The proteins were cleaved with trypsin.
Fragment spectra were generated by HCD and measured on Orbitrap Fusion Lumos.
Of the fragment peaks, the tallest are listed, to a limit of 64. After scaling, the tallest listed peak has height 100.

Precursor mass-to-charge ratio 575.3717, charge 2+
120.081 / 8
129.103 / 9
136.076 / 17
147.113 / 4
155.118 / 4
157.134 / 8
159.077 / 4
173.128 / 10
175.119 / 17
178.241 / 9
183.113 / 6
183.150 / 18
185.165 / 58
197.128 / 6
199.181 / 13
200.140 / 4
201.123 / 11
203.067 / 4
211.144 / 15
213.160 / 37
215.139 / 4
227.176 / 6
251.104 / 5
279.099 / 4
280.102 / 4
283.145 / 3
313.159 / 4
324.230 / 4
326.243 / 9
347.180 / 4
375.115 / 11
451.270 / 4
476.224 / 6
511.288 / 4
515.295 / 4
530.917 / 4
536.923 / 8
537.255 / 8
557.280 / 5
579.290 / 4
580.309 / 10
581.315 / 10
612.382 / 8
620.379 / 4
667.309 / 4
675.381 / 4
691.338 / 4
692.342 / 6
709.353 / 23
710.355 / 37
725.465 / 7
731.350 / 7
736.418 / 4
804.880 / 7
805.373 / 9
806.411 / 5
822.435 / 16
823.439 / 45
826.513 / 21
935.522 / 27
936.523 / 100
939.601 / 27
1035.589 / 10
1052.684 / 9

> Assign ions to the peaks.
[(175.119, "y1+"), (612.382, "y5+"), (725.465, "y6+"), (826.513, "y7+"), (939.601, "y8+"), (1052.684, "y9+"), (211.144, "b2+"), (324.230, "b3+"), (183.150, "a2+")]

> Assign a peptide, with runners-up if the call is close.
#1 PLLTLNLPIR [confident]

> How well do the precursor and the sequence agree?
Error in ppm: +0.6 (calculated m/z 575.3713).

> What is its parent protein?
RNA 2',3'-cyclic phosphodiesterase (Moth_1078, Q2RJJ7), residues 175 to 184 (not unique: other genes encoding it, 2).

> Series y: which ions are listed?
y1, y5, y6, y7, y8 and y9.